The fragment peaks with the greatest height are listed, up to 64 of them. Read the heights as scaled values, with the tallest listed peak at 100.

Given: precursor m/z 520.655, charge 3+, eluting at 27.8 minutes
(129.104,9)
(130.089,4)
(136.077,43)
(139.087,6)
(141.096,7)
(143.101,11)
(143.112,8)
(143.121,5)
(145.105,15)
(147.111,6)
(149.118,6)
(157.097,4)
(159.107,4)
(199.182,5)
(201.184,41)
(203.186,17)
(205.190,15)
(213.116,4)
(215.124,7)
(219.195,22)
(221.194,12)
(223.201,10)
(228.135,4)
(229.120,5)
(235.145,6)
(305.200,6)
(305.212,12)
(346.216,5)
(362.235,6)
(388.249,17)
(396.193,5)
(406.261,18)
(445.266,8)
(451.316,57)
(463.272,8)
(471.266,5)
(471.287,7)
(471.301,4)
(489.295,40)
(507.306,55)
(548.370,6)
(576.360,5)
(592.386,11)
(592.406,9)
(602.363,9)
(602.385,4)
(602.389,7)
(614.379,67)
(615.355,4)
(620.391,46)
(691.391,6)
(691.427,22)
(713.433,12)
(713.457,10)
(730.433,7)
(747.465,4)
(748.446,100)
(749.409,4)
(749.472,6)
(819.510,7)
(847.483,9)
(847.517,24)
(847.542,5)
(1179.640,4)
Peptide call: [+304.2054]-TITLNVYK[+304.2054]
Certainty: tentative
Not ruled out: [+304.2054]-TTILNVYK[+304.2054] (tentative)
Labelled peaks (top candidate):
451.316 y1
614.379 y2
713.457 y3
406.261 b1
620.391 b3
847.517 b5
602.385 b3-H2O
136.077 imm. Y
305.212 whole tag

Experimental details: The sample is from Felis catus. Conditions of this sample: time: 7 days post-infection. Enzymatic digestion was performed using trypsin. Instrument used: TripleTOF 5600.